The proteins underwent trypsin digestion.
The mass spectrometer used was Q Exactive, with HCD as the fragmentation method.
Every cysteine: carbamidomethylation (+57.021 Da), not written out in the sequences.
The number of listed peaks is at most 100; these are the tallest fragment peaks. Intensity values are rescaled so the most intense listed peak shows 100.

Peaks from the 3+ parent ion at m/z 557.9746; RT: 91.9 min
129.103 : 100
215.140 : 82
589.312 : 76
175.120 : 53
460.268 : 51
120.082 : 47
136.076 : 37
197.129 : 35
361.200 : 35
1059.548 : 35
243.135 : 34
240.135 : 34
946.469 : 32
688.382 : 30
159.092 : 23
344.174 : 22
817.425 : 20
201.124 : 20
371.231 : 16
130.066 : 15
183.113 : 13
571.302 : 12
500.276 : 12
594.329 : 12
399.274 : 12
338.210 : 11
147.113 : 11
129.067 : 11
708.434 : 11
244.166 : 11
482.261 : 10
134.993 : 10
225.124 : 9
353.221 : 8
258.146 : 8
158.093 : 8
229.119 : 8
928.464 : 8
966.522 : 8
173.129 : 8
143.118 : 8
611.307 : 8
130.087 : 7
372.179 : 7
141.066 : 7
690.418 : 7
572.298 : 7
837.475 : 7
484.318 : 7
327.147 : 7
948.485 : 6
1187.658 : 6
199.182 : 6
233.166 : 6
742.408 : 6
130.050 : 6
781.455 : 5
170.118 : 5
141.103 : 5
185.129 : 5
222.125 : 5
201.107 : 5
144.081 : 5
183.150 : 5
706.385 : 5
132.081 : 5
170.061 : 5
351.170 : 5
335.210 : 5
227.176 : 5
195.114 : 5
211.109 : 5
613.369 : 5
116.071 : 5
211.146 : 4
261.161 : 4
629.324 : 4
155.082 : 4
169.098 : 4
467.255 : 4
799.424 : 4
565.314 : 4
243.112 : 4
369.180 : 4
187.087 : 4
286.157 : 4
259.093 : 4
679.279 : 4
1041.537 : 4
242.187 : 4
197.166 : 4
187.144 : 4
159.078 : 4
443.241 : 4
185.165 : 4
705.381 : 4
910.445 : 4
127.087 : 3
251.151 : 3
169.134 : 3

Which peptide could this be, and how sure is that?
* ELLEKLEEVEVWR (prob. 99%)

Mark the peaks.
158.093: y1-NH3
159.092: Imm-W
175.120: y1
199.182: LL-CO internal
201.124: EV-CO internal
211.109: EV-H2O internal
215.140: a2
222.125: y3-NH3^2+
225.124: b2-H2O
227.176: LL internal
229.119: EV internal
240.135: EK-H2O internal
242.187: KL internal
243.135: b2
258.146: EK internal
259.093: EE internal
286.157: y4-H2O^2+
338.210: b3-H2O
344.174: y2-NH3
353.221: LEK-H2O internal
361.200: y2
371.231: LEK internal
372.179: LEE internal
443.241: y3-NH3
460.268: y3
467.255: b4-H2O
484.318: LLEK internal
500.276: EKLE internal
571.302: y4-H2O
589.312: y4
594.329: y9^2+
688.382: y5
706.385: y11-H2O^2+
708.434: b6-H2O
817.425: y6
837.475: b7-H2O
928.464: y7-H2O
946.469: y7
966.522: b8-H2O
1041.537: y8-H2O
1059.548: y8
1187.658: y9

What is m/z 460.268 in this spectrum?
m/z 460.268 = y3; the last 3 residues (VWR), charge 1+.

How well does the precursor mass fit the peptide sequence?
Error +8.4 ppm vs. calculated m/z 557.9699.